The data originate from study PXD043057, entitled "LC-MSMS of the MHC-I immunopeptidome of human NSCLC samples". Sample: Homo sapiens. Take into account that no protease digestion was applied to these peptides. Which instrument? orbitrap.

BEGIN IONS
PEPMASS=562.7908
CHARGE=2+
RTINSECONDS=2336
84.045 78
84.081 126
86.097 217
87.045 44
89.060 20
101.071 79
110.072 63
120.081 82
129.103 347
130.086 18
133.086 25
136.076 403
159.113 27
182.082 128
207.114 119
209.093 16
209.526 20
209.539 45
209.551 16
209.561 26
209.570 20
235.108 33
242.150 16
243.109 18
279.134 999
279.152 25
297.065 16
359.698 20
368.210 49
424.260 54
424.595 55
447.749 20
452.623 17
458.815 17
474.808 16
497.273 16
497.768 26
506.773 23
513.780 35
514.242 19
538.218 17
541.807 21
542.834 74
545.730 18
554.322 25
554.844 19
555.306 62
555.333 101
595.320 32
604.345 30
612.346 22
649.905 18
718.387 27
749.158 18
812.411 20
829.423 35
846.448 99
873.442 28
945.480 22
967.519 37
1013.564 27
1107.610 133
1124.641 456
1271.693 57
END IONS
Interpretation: YAKLQNQPY
Certainty: fairly high, 95%
Chemical formula: C52H77N13O15; Theoretical neutral mass: 1123.5662 Da; Mass error: +0.7 ppm; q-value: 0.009; Protein's organism: Homo sapiens; Measured neutral mass: 1123.567 Da; Order not shown by the fragments: Y1-A2, K3-Q5
Peak annotations: 182.082 (y1), 279.134 (y2), 235.108 (b2), 604.345 (b5), 718.387 (b6), 359.698 (b6++), 846.448 (b7), 873.442 (y7-NH3), 829.423 (b7-NH3), 207.114 (a2), 242.150 (internal-LQ), 243.109 (internal-QN), 84.045 (imm. Q-NH3), 84.081 (imm. K-NH3), 86.097 (imm. L/I), 101.071 (imm. Q), 136.076 (imm. Y)